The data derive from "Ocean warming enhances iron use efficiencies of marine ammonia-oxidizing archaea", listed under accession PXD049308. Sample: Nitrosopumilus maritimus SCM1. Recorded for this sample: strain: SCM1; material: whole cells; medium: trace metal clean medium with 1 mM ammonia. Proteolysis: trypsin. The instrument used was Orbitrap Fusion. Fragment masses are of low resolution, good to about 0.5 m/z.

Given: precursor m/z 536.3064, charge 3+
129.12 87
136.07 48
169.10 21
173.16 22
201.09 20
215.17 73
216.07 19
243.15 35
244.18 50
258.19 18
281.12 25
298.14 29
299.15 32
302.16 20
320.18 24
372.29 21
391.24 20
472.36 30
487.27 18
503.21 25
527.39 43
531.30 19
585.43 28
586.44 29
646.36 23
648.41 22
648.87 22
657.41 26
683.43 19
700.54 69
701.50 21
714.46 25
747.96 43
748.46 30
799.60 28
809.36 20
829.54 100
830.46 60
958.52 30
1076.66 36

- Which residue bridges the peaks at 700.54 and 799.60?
  The observed gap, 99.06, agrees with the residue mass of valine (V), 99.07.

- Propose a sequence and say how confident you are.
  INGFVNYVNTIKPK 99%

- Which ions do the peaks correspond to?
  y1-H2O = 129.12, immonium Y = 136.07, y4 2+ = 243.15, y2 = 244.18, y3 = 372.29, b5 = 531.30, y5 = 586.44, y6-NH3 = 683.43, y6 = 700.54, y6 isotope = 701.50, y7 = 799.60, y9 = 1076.66

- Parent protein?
  Zn-dependent hydrolase of the beta-lactamase fold-like protein (Nmar_0163, A9A1T8), residues 199 to 212.

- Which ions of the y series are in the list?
  y2, y3, y4, y5, y6, y7 and y9.

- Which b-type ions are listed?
  b5.